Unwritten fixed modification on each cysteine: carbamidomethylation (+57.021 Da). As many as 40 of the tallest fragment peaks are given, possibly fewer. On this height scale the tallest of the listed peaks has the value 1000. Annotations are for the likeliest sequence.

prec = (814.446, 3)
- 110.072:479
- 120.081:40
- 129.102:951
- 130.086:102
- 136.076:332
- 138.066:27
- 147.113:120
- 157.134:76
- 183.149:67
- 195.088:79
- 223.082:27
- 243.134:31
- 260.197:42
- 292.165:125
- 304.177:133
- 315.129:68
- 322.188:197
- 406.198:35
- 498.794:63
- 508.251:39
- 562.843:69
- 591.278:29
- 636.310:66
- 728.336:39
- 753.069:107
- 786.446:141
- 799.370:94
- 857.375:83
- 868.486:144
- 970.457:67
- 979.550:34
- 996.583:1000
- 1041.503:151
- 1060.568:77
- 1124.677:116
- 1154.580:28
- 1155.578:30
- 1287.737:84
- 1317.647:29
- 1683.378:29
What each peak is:
147.11 → y1
260.20 → y2
786.45 → y7
996.58 → y9
498.79 → y9^2
1124.68 → y10
562.84 → y10^2
1287.74 → y11
1060.57 → y18^2
753.07 → y19^3
322.19 → b3
508.25 → b5
636.31 → b6
799.37 → b7
1041.50 → b9
1154.58 → b10
1317.65 → b11
129.10 → y1-H2O
130.09 → y1-NH3
979.55 → y9-NH3
304.18 → b3-H2O
157.13 → a2
195.09 → int. HG
243.13 → int. LE
292.17 → int. YK
315.13 → int. GEQ
406.20 → int. YLE
110.07 → imm(H)
136.08 → imm(Y)
1155.58 → b10 isotope
Call: ALHGEQYLELYKPLPRSGELK, confident, 99%
Modifications: none | Molecular formula: C112H177N29O32 | Explained intensity: 90% | Bonds covered: 12 of 20 | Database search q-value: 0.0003 | Neutral mass: 2440.316 Da | Stretches of unproven order: A1-L2, G4-E5, L8-E9, P13-L14, P15-E19

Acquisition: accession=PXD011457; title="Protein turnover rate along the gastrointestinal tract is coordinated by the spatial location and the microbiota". Derived from Mus musculus. Recorded for this sample: fraction: SAX fraction pH 3. The peptides come from proteins digested with trypsin. For these spectra the fragmentation method was HCD.